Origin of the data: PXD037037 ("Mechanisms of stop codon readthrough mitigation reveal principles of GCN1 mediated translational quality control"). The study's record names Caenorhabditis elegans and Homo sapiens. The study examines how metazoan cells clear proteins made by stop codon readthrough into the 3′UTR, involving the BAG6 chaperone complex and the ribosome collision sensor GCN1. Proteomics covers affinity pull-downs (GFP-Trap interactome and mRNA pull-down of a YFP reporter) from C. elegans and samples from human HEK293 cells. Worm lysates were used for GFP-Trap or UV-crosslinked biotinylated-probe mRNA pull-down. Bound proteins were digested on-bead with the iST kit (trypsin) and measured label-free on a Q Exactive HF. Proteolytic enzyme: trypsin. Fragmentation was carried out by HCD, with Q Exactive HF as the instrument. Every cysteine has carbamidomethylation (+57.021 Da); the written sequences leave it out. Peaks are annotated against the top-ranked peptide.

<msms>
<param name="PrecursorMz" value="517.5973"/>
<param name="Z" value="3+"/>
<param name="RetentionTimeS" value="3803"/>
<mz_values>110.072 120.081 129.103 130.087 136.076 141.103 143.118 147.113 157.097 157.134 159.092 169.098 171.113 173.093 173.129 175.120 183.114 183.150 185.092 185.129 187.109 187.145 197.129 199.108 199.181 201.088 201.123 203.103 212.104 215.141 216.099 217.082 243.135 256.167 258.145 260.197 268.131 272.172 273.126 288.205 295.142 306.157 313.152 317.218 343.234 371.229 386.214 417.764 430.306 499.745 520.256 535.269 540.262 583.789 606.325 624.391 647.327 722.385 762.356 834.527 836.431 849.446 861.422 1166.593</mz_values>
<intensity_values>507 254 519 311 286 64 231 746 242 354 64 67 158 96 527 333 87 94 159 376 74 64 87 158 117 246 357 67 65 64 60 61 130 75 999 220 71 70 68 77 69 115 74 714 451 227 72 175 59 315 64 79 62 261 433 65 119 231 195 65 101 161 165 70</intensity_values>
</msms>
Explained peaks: y1 at 175.120, y2 at 306.157, y5 at 647.327, y6 at 762.356, y7 at 861.422, y8^2+ at 499.745, y9^2+ at 535.269, y10 at 1166.593, y10^2+ at 583.789, b2 at 185.092, b3-H2O at 268.131, b8-H2O^2+ at 386.214, a2 at 157.097, a3 at 258.145, H immonium at 110.072
Call: SPTVPAHVDQVNMR [very strong, 99%]
Mods: none | Calculated mass: 1549.7671 Da | Share of listed intensity explained: 29% | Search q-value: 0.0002 | Neutral mass: 1549.770 Da | Residues the ladder does not order: S1-P2, T3-V4, Q10-N12